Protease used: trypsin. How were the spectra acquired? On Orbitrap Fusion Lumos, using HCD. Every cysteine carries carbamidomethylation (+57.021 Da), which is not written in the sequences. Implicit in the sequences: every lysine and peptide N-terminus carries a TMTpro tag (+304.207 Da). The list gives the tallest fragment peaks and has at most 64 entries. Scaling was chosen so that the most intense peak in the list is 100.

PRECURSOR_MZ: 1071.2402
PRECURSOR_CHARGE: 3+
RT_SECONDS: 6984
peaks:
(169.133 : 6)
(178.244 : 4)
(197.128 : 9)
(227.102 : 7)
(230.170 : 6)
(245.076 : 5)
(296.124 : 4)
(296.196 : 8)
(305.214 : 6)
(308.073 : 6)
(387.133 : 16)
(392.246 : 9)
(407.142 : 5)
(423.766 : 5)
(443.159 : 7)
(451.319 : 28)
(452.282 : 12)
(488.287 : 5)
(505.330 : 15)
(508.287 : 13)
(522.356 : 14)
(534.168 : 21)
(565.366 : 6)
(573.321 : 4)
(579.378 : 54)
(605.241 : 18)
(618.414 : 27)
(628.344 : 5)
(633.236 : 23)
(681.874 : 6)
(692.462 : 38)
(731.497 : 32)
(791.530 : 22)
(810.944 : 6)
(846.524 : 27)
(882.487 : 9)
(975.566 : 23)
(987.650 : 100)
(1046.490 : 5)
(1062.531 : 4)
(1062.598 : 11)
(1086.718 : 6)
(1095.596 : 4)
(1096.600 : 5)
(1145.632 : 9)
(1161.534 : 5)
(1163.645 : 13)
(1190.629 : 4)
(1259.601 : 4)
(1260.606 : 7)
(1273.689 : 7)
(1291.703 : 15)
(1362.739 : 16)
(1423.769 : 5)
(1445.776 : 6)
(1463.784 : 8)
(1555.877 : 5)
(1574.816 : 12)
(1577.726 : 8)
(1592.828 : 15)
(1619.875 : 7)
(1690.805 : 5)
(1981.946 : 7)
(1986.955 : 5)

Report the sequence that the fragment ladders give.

Precursor (3+) at m/z 1071.2402: neutral mass 3210.699 Da.

y ladder from the C-terminus, baseline water + proton = 19.018:
y1 451.319: +432.301 = K(+304.21)
y2 522.356: +71.037 = A
y3 579.378: +57.022 = G
y4 692.462: +113.084 = L/I
y5 791.530: +99.068 = V
y7 987.650: +196.120 = a mass that would fit P + V
y8 1086.718: +99.068 = V
y? 1619.875: +533.157 = a gap of unknown composition
MH+ minus the last y ion: 1591.83 = a gap of unknown composition

From the N-terminus, the b series, with one proton (1.007) as its origin:
b1 392.246: +391.239 = S with the terminal +304.21
b2 505.330: +113.084 = L/I
b3 618.414: +113.084 = L/I
b4 731.497: +113.083 = L/I
b5 846.524: +115.027 = D
b6 975.566: +129.042 = E
b7 1062.598: +87.032 = S
b8 1163.645: +101.047 = T
b9 1291.703: +128.058 = Q
b10 1362.739: +71.036 = A
b11 1463.784: +101.045 = T
b12 1592.828: +129.044 = E

The steps fix SLLLDESTQATE[gap 533.157]V[gap 196.120]VLGAK, where a mass stands for residues that they leave open. I and L are not distinguished.

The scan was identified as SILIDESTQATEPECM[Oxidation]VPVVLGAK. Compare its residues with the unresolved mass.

PEC[Carbamidomethyl]M[Oxidation] accounts for the 533.157 gap (calc. 533.161).
PV accounts for the 196.120 gap (calc. 196.121).
The whole peptide comes to 3210.701 Da, against 3210.699 measured.

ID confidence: 0.99
Peak identities:
169.133 → internal-VP-CO
197.128 → internal-VP
227.102 → internal-EP
245.076 → internal-DE
296.196 → internal-VPV
305.214 → whole tag
308.073 → internal-CM[Oxidation]
387.133 → internal-PEC
392.246 → b1
407.142 → internal-CM[Oxidation]V
451.319 → y1
505.330 → b2
522.356 → y2
534.168 → internal-PECM[Oxidation]
579.378 → y3
618.414 → b3
633.236 → internal-PECM[Oxidation]V
692.462 → y4
731.497 → b4
791.530 → y5
846.524 → b5
975.566 → b6
987.650 → y7
1062.598 → b7
1086.718 → y8
1145.632 → b8-H2O
1163.645 → b8
1273.689 → b9-H2O
1291.703 → b9
1362.739 → b10
1445.776 → b11-H2O
1463.784 → b11
1555.877 → y12-CH4SO
1574.816 → b12-H2O
1592.828 → b12
1619.875 → y12